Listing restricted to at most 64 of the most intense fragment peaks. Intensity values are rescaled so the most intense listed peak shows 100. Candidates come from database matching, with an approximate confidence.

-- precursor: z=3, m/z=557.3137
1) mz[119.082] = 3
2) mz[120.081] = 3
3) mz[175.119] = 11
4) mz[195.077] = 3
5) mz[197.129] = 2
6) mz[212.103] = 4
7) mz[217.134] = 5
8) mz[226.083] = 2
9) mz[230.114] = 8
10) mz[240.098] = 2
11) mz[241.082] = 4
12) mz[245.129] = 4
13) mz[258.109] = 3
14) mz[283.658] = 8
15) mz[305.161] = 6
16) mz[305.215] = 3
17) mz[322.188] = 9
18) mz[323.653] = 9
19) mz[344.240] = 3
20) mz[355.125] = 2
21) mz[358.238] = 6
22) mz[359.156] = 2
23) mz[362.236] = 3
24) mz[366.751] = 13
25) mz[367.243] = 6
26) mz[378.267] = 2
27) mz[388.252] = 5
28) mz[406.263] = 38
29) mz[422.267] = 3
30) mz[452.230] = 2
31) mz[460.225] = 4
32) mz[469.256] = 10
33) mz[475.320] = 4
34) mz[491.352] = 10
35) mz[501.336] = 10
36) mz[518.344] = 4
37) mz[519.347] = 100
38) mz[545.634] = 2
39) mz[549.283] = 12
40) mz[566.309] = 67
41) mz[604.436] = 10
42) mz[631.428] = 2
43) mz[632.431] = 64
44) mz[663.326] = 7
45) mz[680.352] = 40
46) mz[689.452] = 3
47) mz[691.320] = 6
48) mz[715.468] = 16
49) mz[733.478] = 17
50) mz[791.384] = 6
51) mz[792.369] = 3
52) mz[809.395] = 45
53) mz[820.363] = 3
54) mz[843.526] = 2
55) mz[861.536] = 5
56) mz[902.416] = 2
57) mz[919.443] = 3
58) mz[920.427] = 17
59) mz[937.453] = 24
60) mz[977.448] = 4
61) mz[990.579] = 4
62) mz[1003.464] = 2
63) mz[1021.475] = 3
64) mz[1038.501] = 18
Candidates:
1. (tmtpro)-TLLTQENPFFR 0.99
Mods: a TMTpro tag on the N-terminus
Formula: C71[13C]7H121N17[15N]2O21
Bond coverage: 10 of 10
Protein match: RNA cytosine C(5)-methyltransferase NSUN2 (Nsun2, Q1HFZ0)
Position in protein: 628-638
Organism: Mus musculus
Measured neutral mass: 1668.919 Da
Marked peaks:
- immonium F, 120.081
- y1, 175.119
- NP internal, 212.103
- PF-CO internal, 217.134
- TQ internal, 230.114
- QE-H2O internal, 240.098
- PF internal, 245.129
- QE internal, 258.109
- y4^2, 283.658
- y2-NH3, 305.161
- cleaved tag, 305.215
- y2, 322.188
- TQE internal, 359.156
- a1, 378.267
- b1, 406.263
- y3-NH3, 452.230
- y7-H2O^2, 460.225
- y3, 469.256
- a2, 491.352
- b2-H2O, 501.336
- b2, 519.347
- y4-NH3, 549.283
- y4, 566.309
- a3, 604.436
- b3, 632.431
- y5-NH3, 663.326
- y5, 680.352
- b4-H2O, 715.468
- b4, 733.478
- y6-H2O, 791.384
- y6-NH3, 792.369
- y6, 809.395
- b5-H2O, 843.526
- b5, 861.536
- y7-H2O, 919.443
- y7-NH3, 920.427
- y7, 937.453
- b6, 990.579
- y8-NH3, 1021.475
- y8, 1038.501

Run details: The sample originates from Mus musculus. Sample details: multiplex: pooled TMTpro-16plex channels of mixed experimental conditions. Digested with trypsin. These are HCD spectra acquired on Orbitrap Eclipse.